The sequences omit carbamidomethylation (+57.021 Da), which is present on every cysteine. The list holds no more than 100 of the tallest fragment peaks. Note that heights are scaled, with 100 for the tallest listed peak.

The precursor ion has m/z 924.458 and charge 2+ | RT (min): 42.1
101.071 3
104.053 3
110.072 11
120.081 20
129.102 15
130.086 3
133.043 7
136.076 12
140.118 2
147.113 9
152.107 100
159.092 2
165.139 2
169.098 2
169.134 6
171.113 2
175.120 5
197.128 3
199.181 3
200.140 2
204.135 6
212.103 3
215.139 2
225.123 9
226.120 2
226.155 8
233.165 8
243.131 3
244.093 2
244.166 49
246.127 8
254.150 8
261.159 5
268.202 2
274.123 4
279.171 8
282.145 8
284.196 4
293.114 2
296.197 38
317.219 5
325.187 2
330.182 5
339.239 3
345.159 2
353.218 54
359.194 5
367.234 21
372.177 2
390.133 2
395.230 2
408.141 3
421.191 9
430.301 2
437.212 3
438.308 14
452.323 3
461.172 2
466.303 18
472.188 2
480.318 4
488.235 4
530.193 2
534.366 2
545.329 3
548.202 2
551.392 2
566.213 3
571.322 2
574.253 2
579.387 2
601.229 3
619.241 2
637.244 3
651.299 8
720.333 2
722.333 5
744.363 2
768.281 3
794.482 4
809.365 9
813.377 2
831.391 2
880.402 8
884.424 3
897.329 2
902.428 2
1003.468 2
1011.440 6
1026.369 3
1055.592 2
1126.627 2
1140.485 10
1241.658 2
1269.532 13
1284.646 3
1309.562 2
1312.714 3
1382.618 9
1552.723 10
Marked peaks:
  147.113 y1 +K
  244.166 y2 +P
  359.194 y3 +D
  488.235 y4 +E
  651.299 y5 +Y
  722.333 y6 +A
  809.365 y7 +S
  880.402 y8 +A
  1011.440 y9 +M
  1140.485 y10 +E
  1269.532 y11 +E
  1382.618 y12 +I
  1552.723 y14 +GL
  296.197 b2 +VK[Crotonyl]
  353.218 b3 +G
  466.303 b4 +L
  579.387 b5 +I
  129.102 y1-H2O
  130.086 y1-NH3
  226.155 y2-H2O
  279.171 b2-NH3
  268.202 a2
  438.308 a4
  551.392 a5
  171.113 internal GL
  254.150 internal K[Crotonyl]G
  284.196 internal GLI
  293.114 internal YE
  367.234 internal K[Crotonyl]GL
  372.177 internal IEE
  390.133 internal EEM
  408.141 internal YED
  461.172 internal EEMA
  480.318 internal K[Crotonyl]GLI
  104.053 immonium M
  136.076 immonium Y
Best candidate: VK[Crotonyl]GLIEEMASAYEDPK [near certain, 99%]
PTMs: crotonylation on K2; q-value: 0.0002; Taxon: Escherichia coli

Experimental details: Material from Escherichia coli was analysed. Sample details: material: whole-cell protein; genotype: wild type; extract: crotonyl-lysine peptide enrichment. Digest: trypsin. Mass spectrometer Q Exactive, fragmentation HCD.